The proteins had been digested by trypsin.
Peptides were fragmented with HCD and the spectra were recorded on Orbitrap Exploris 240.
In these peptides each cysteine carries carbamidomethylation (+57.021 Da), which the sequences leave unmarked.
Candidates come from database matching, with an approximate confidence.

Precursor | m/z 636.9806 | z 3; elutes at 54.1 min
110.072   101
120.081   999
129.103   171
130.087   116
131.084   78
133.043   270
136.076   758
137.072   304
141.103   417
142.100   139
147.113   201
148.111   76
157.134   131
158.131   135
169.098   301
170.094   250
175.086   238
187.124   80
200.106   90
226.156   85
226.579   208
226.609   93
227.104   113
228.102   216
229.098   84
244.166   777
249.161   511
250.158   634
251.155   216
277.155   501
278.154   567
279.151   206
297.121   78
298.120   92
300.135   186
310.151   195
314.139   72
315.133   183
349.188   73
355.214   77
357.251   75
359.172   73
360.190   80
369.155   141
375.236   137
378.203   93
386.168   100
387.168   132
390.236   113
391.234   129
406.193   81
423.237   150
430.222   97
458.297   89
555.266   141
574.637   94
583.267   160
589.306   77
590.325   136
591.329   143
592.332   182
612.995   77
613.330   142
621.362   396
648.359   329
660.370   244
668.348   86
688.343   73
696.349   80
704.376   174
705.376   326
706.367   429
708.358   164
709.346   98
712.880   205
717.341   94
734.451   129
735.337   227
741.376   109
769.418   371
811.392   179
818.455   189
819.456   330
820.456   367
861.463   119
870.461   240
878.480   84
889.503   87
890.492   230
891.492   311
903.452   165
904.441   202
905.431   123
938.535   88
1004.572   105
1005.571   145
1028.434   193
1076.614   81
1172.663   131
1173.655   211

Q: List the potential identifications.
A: ATHICLDCGFIYTLPK (99%)

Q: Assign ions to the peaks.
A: {"120.081": "imm(F)", "244.166": "y2", "136.076": "imm(Y)", "621.362": "y5", "133.043": "imm(C(cam))", "735.337": "y12-17^2+", "147.113": "y1", "310.151": "b3", "1028.434": "b9", "129.103": "y1-18", "583.267": "b5", "423.237": "b4", "734.451": "y6", "130.087": "y1-17", "110.072": "imm(H)", "378.203": "IYT internal", "458.297": "y4", "938.535": "y8", "226.156": "y2-18", "406.193": "b7^2+", "696.349": "b6", "360.190": "IYT-18 internal", "357.251": "y3"}

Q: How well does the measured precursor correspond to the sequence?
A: Theoretical m/z = 636.9831, thus error = -3.9 ppm.